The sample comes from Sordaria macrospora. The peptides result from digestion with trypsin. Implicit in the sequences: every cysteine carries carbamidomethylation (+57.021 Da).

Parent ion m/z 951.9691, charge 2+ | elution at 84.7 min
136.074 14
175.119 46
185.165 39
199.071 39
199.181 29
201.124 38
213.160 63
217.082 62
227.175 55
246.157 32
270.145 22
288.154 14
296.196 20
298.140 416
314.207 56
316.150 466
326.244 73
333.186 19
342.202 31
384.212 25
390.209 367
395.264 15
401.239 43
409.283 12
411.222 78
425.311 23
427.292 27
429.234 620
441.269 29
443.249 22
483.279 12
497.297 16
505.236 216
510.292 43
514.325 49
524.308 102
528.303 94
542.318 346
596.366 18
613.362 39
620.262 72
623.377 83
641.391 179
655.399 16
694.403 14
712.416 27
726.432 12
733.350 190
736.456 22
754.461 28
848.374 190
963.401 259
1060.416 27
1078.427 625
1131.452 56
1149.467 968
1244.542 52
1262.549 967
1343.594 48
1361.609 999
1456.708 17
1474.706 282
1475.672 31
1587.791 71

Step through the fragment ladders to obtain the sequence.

The 2+ precursor at m/z 951.9691 corresponds to a neutral mass of 1901.924 Da.

Stepping through the y ions from the C-terminus, beginning from water plus a proton (19.018):
y1 175.119: +156.101 = R
y2 246.157: +71.038 = A
y3 333.186: +87.029 = S
y4 390.209: +57.023 = G
y5 505.236: +115.027 = D
y6 620.262: +115.026 = D
y7 733.350: +113.088 = L/I
y8 848.374: +115.024 = D
y9 963.401: +115.027 = D
y10 1078.427: +115.026 = D
y11 1149.467: +71.040 = A
y12 1262.549: +113.082 = L/I
y13 1361.609: +99.060 = V
y14 1474.706: +113.097 = L/I
y15 1587.791: +113.085 = L/I
From the end of the y ladder to the whole peptide (MH+): 315.14 = perhaps E + W (order unknown)

With a proton (1.007) as the starting point, the b ladder from the N-terminus reads:
b2 217.082: +216.075 = perhaps D + T, or E + S (order unknown)
b3 316.150: +99.068 = V
b4 429.234: +113.084 = L/I
b5 542.318: +113.084 = L/I
b6 641.391: +99.073 = V

Partial sequence: (216.075 Da)VLLVLADDDLDDGSAR. Any L could be I.

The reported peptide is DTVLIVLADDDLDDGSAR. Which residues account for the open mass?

216.075: DT, 216.075 by calculation
The peptide's calculated mass is 1901.922 Da.

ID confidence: 99%
Assignments: 175.119: y1 | 185.165: int(VL-CO) | 199.071: b2-H2O | 199.181: int(LI-CO) | 201.124: int(TV) | 213.160: int(VL) | 217.082: b2 | 227.175: int(LI) | 246.157: y2 | 288.154: a3 | 296.196: int(TVL-H2O) | 298.140: b3-H2O | 314.207: int(TVL) | 316.150: b3 | 326.244: int(VLI) | 333.186: y3 | 390.209: y4 | 401.239: a4 | 411.222: b4-H2O | 425.311: int(VLIV) | 427.292: int(TVLI) | 429.234: b4 | 505.236: y5 | 514.325: a5 | 524.308: b5-H2O | 542.318: b5 | 620.262: y6 | 623.377: b6-H2O | 641.391: b6 | 733.350: y7 | 736.456: b7-H2O | 848.374: y8 | 963.401: y9 | 1060.416: y10-H2O | 1078.427: y10 | 1131.452: y11-H2O | 1149.467: y11 | 1244.542: y12-H2O | 1262.549: y12 | 1343.594: y13-H2O | 1361.609: y13 | 1474.706: y14 | 1587.791: y15